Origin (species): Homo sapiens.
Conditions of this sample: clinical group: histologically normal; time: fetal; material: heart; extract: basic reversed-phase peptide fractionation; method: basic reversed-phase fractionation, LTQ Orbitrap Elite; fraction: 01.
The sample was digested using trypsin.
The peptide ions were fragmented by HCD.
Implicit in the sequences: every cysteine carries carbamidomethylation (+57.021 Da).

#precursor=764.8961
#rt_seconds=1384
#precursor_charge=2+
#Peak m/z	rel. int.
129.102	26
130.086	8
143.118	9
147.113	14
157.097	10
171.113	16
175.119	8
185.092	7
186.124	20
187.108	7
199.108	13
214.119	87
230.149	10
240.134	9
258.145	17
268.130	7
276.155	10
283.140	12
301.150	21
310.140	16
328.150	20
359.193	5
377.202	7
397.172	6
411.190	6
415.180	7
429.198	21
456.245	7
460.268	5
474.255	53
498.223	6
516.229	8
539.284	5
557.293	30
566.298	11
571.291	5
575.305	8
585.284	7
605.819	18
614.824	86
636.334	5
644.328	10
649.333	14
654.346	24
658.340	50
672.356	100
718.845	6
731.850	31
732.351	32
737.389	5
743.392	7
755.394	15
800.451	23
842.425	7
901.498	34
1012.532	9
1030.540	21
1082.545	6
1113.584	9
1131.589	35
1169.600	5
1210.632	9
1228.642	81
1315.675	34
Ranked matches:
* (+43.01)-AVSPTETKPTPTEK	very high, 99%
Modified residues: carbamylation on the N-terminus | Theoretical neutral mass: 1527.7781 Da | Precursor mass error: -0.3 ppm | Share of listed intensity explained: 83% | Bond coverage: 12 of 13 | Organism: Homo sapiens | Residues the ladder does not order: A1-V2
Identified fragments: y1-H2O = 129.102, y1-NH3 = 130.086, y1 = 147.113, internal SP-CO = 157.097, internal PT-CO = 171.113, internal SP = 185.092, a2 = 186.124, internal VS = 187.108, internal PT = 199.108, b2 = 214.119, internal TK = 230.149, y2-H2O = 258.145, y2 = 276.155, b3-H2O = 283.140, b3 = 301.150, internal PTE-H2O = 310.140, internal PTE = 328.150, y3-H2O = 359.193, y3 = 377.202, internal SPTE = 415.180, internal PTET = 429.198, y4-H2O = 456.245, y4 = 474.255, y5-H2O = 557.293, y10^2 = 566.298, y5 = 575.305, y11-H2O^2 = 605.819, y11^2 = 614.824, y12-H2O^2 = 649.333, y6-H2O = 654.346, y12^2 = 658.340, y6 = 672.356, y7 = 800.451, y8 = 901.498, y9-H2O = 1012.532, y9 = 1030.540, y10-H2O = 1113.584, y10 = 1131.589, y11-H2O = 1210.632, y11 = 1228.642, y12 = 1315.675